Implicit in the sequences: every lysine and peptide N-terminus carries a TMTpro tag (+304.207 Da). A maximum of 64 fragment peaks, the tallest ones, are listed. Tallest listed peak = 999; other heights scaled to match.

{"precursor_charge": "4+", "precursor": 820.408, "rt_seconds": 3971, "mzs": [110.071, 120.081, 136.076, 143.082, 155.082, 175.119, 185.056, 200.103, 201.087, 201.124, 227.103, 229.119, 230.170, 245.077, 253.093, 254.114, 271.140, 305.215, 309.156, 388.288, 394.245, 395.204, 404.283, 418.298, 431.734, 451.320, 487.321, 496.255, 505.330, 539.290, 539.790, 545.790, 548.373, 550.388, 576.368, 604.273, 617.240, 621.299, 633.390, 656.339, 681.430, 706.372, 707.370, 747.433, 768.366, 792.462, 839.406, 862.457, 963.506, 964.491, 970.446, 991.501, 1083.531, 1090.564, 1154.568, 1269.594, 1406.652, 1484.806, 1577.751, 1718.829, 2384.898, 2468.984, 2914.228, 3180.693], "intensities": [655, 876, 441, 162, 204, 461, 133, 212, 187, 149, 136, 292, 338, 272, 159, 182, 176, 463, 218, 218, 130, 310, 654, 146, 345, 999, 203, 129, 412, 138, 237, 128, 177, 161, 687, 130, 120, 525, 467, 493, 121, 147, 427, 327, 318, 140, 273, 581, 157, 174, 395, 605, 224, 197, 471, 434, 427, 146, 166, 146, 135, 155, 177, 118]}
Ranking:
1) VTAGNDEVEAAAQAAGIHDAIMAFPEGYR - almost certain
Mods: only the fixed ones; Formula: C136[13C]7H221N37[15N]2O47S; Explained intensity: 68%; Bond coverage: 19 of 28; Species: Homo sapiens; Observed mass: 3277.603 Da; Residues whose order the peaks leave open: E9-Q13, A14-I17, P25-E26, G27-Y28
Peak identities: 110.071 Imm-H; 120.081 Imm-F; 136.076 Imm-Y; 143.082 internal AA; 175.119 y1; 200.103 internal AQ; 201.087 internal EA; 201.124 internal EV-CO; 227.103 internal PE; 229.119 internal EV; 245.077 internal DE; 253.093 internal HD; 254.114 y4-NH3(2+); 271.140 internal AAQ; 305.215 tag ion; 395.204 y3; 404.283 b1; 487.321 b2-H2O; 505.330 b2; 548.373 a3; 576.368 b3; 604.273 y5-NH3; 621.299 y5; 633.390 b4; 747.433 b5; 768.366 y6; 839.406 y7; 862.457 b6; 963.506 a7; 970.446 y8; 991.501 b7; 1083.531 y9; 1090.564 b8; 1154.568 y10; 1269.594 y11; 1406.652 y12; 1718.829 y16

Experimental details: The biological material was derived from Homo sapiens. Protease: trypsin. Which instrument and fragmentation? Orbitrap Exploris 480 and HCD.